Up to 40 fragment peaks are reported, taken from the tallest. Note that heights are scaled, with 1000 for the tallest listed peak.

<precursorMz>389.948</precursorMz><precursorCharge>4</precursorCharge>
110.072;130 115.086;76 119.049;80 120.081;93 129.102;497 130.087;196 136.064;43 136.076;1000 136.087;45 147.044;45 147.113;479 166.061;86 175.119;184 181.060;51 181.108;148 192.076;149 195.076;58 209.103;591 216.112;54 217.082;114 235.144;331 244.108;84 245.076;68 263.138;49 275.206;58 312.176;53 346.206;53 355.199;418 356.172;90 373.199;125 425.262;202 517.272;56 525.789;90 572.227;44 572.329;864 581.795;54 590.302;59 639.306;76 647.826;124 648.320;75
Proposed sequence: YVDENQDRYVKK (fairly high, 90%)
PTMs: none
Share of listed intensity explained: 43%
From protein: Cytosolic non-specific dipeptidase (CNDP2, Q3ZC84)
Position in protein: 10-21
Organism: Bos taurus
Precursor neutral mass: 1555.763 Da
Order not shown by the fragments: Y1-V2, N5-V10
Annotation: Y immonium 136.08, y1-18 129.10, y1 147.11, a2 235.14, y1-17 130.09, y10^2 647.83, y8^2 525.79, y10-17^2 639.31, y9^2 590.30, y2 275.21, y8-17^2 517.27, y9-17^2 581.80, b2 263.14

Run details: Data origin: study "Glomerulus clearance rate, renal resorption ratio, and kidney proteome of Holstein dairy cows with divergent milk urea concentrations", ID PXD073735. Sample organism: Bos taurus. Experimental condition: strain: German Holstein; material: kidney cortex and medulla; medium: total mixed ration, 15% crude protein. Proteins were digested with trypsin. Which instrument? Q Exactive HF.